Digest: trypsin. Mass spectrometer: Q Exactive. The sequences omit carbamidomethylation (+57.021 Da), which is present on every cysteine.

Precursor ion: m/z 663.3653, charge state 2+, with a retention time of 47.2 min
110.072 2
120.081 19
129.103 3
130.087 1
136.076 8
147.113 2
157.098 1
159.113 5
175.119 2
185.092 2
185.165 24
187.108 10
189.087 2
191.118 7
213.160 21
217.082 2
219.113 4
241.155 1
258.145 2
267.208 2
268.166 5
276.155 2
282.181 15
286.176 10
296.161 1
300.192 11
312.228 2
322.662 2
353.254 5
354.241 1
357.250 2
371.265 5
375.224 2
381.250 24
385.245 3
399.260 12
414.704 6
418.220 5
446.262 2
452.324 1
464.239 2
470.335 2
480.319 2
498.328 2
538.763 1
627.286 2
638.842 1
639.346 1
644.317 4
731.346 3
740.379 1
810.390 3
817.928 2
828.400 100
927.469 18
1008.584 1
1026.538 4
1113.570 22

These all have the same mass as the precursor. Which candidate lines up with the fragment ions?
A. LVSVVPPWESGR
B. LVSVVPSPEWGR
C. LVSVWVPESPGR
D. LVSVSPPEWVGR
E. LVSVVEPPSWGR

Candidate B. b and y ions matched in the spectrum: 12 for A, 14 for B, 8 for C, 8 for D and 12 for E.

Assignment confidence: 99%
Fragment assignments:
157.098  internal PS-CO
159.113  internal VS-CO
175.119  y(1)
185.092  internal PS
185.165  a(2)
187.108  internal VS
213.160  b(2)
268.166  internal VSV-H2O
282.181  b(3)-H2O
286.176  internal VSV
300.192  b(3)
371.265  a(4)
381.250  b(4)-H2O
385.245  internal VSVV
399.260  b(4)
414.704  y(7)(2+)
418.220  y(3)
464.239  y(8)(2+)
470.335  a(5)
480.319  b(5)-H2O
498.328  b(5)
627.286  y(5)-NH3
644.317  y(5)
731.346  y(6)
810.390  y(7)-H2O
828.400  y(7)
927.469  y(8)
1026.538  y(9)
1113.570  y(10)